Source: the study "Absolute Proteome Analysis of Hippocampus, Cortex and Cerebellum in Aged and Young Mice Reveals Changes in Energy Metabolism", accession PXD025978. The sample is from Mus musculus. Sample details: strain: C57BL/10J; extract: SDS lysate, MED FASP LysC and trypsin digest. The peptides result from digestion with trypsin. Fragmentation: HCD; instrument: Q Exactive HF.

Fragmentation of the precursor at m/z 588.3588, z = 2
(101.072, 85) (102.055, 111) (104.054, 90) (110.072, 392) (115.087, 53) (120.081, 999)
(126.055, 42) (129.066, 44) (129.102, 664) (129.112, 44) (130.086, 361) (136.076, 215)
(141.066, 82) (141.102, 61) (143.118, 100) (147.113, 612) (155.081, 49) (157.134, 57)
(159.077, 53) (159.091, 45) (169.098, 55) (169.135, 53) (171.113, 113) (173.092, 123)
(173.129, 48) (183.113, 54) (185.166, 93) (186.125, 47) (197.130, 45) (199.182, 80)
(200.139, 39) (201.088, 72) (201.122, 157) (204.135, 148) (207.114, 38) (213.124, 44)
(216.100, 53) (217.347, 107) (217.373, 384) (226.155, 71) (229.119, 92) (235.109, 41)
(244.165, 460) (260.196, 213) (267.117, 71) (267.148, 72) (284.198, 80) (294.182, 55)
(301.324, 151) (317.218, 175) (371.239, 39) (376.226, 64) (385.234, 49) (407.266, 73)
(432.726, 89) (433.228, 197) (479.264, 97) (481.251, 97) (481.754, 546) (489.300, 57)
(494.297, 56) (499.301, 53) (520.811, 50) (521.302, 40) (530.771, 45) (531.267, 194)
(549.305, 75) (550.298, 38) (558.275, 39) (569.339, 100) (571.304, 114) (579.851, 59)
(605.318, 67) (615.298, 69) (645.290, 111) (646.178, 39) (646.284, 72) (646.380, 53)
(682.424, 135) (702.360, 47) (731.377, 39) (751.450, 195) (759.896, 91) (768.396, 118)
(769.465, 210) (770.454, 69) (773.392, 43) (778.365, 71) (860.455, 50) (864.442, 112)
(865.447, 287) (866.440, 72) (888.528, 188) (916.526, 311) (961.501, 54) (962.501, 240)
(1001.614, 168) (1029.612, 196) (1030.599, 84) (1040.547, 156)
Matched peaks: 120.08 -> F immonium, 129.10 -> y1-H2O, 147.11 -> y1, 130.09 -> y1-NH3, 916.53 -> b8, 260.20 -> y2, 769.47 -> b7, 1029.61 -> b9, 751.45 -> b7-H2O, 888.53 -> a8, 1001.61 -> y9-H2O, 682.42 -> b6, 569.34 -> b5, 407.27 -> y3, 376.23 -> b7-H2O++, 579.85 -> parent-NH3++, 494.30 -> y4, 385.23 -> b7++, 129.11 -> a1
Best match: RTTPLLSFLK
Confidence in the match: 95%
Monoisotopic mass: 1174.7074 Da | Cleavages seen: 5 of 9 | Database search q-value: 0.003 | Protein: UPF3 regulator of nonsense transcripts homolog B (yeast) (Upf3b, Q3ULL6) | Residues the ladder does not order: R1-L5